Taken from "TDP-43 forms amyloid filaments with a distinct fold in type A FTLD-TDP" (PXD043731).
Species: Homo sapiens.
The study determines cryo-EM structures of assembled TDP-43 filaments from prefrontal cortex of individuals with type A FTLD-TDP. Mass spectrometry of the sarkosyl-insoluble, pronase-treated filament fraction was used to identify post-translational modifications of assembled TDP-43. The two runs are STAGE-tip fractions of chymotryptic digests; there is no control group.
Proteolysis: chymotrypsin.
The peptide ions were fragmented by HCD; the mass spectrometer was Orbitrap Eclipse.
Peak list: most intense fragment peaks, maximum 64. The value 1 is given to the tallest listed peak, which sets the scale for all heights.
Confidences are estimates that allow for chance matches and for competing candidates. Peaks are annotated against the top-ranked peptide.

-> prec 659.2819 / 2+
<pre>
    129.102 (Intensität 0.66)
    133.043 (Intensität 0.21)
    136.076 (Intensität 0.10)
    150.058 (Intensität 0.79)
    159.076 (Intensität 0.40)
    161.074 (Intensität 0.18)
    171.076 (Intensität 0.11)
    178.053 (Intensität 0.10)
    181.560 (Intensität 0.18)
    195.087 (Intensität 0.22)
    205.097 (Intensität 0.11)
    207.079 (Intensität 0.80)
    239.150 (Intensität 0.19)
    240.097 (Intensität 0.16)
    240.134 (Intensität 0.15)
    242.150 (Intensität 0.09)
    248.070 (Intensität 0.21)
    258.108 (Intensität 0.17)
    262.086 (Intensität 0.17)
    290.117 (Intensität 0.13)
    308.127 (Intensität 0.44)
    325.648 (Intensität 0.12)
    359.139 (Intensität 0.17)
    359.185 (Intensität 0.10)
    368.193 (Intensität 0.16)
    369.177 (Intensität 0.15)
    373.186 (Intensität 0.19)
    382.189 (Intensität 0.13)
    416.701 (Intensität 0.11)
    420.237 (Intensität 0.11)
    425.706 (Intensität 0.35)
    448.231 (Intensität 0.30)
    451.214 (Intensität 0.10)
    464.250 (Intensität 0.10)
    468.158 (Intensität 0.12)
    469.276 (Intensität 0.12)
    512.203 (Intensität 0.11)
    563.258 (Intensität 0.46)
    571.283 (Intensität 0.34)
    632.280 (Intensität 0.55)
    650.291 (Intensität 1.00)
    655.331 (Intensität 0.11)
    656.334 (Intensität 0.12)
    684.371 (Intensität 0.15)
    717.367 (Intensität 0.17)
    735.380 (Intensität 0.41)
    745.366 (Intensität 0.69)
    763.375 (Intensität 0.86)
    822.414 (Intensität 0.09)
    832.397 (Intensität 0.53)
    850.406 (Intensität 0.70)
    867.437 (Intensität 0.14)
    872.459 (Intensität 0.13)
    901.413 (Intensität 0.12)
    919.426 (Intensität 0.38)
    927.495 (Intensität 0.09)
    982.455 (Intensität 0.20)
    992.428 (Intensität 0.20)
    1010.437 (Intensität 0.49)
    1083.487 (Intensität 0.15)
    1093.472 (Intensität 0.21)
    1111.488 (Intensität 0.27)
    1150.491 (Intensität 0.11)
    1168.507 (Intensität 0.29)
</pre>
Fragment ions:
133.04 immonium C(cam)
150.06 y1
159.08 internal-TG
195.09 b2
207.08 y2
248.07 internal-SC(+57.02)
262.09 internal-C(+57.02)T
290.12 y3-H2O
308.13 y3
325.65 b7^2
369.18 internal-PGVD
373.19 b8-H2O^2
382.19 b8^2
416.70 b9-H2O^2
420.24 a5
425.71 b9^2
448.23 b5
468.16 y4
563.26 b6
632.28 b7-H2O
650.29 b7
735.38 a8
745.37 b8-H2O
763.38 b8
822.41 a9
832.40 b9-H2O
850.41 b9
992.43 b10-H2O
1010.44 b10
1083.49 a11
1093.47 b11-H2O
1111.49 b11
1150.49 b12-H2O
1168.51 b12
Best hit: HGPGVDSISC(+57.02)TGM
Match confidence: very high, 99%
Could also be: nothing close
Modified residues: carbamidomethylation on C10
Molecular formula: C52H84N16O20S2
Monoisotopic mass: 1316.5489 Da
Error: +0.2 ppm
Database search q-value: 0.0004
From protein: Aconitate hydratase, mitochondrial (ACO2, Q99798)
Protein's organism: Homo sapiens
Termini: one end was not made by the enzyme
Order not shown by the fragments: H1-G2, P3-V5